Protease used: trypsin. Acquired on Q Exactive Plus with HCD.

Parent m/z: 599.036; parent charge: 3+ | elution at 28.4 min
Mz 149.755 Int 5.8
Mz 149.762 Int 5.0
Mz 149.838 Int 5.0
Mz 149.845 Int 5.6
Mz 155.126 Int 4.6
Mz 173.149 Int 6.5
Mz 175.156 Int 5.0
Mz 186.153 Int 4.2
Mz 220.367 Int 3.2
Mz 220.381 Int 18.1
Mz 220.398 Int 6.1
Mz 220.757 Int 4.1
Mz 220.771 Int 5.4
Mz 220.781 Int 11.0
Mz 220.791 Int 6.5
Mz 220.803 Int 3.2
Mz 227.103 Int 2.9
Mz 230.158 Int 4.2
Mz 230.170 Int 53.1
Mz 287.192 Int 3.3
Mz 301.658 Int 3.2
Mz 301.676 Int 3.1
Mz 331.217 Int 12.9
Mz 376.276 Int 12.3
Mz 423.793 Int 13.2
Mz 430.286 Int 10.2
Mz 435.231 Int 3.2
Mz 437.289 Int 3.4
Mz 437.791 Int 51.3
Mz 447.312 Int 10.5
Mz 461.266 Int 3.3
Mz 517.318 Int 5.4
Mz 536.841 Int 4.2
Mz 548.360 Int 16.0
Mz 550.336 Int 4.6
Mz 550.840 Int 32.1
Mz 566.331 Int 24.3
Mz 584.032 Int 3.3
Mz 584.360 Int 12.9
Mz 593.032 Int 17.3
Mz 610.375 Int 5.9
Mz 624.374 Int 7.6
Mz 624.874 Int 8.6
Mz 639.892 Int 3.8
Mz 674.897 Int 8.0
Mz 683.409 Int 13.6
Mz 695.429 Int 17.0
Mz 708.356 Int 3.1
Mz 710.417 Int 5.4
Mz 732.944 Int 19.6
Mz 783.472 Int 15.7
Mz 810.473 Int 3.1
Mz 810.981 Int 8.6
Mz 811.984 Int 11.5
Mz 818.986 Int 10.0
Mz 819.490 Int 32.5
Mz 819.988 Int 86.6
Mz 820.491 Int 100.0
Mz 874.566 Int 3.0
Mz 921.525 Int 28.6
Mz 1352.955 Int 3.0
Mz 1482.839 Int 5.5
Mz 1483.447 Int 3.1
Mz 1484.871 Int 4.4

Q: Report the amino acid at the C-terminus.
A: K = lysine.

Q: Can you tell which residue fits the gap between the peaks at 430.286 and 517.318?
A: The interval measures 87.032 and matches serine (S), residue mass 87.032.

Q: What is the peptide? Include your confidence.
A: [+229.1629]-TVSK[+229.1629]PEFTAK[+229.1629]
Conf.: 0.99

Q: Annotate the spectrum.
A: 230.170 is tag ion, 437.791 is b4(2+), 550.840 is b6(2+), 921.525 is y6, 732.944 is y9(2+), 593.032 is prec-H2O(3+), 695.429 is y4, 548.360 is y3, 683.409 is y8(2+), 584.360 is int. K[+229.1629]PE, 331.217 is b1, 376.276 is y1, 447.312 is y2, 430.286 is b2, 624.874 is b7(2+) isotope, 674.897 is b8(2+), 624.374 is b7(2+), 517.318 is b3, 710.417 is b9(2+), 639.892 is y7(2+), 461.266 is y6(2+)